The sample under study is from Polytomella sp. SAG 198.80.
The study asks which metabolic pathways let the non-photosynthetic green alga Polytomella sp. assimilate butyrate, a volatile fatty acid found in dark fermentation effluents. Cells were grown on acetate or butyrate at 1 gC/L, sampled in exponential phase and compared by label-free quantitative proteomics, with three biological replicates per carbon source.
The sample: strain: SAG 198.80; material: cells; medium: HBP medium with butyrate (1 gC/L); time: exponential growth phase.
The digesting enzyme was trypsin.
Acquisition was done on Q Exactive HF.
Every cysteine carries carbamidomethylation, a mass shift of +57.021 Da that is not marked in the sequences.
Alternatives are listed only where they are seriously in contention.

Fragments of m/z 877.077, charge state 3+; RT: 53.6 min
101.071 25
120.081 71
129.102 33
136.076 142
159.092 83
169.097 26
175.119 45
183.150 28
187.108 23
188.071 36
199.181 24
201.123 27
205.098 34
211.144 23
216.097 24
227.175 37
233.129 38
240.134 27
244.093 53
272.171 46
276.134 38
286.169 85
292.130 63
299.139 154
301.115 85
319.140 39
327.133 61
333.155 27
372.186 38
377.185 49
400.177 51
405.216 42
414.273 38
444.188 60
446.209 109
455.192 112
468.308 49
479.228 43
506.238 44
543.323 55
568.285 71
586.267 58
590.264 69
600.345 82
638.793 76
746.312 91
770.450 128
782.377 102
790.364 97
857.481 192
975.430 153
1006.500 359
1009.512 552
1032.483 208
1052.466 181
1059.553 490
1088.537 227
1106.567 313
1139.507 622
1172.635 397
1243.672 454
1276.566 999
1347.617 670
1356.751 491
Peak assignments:
y1 +R 175.119
y4 +EMA 506.238
y6 +YL 782.377
y9 +ENN 1139.507
y10 +H 1276.566
y10^2+ 638.793
y11 +A 1347.617
b2 +YY 327.133
b3 +Q 455.192
b4 +L 568.285
a2 299.139
internal YQL 405.216
immonium Q 101.071
immonium F 120.081
immonium Y 136.076
Interpretation: YYQLLYQYFAHENNYLEMAR (90%)
Modifications: none | Matched intensity: 35% | Backbone bonds with an ion: 9 of 19 | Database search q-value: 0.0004 | Protein match: PCI domain-containing protein (PPAR00522_LOCUS5619, A0A7S0UQS6) | Precursor neutral mass: 2628.209 Da | Order not shown by the fragments: L5-F9, E12-N14, Y15-L16, E17-A19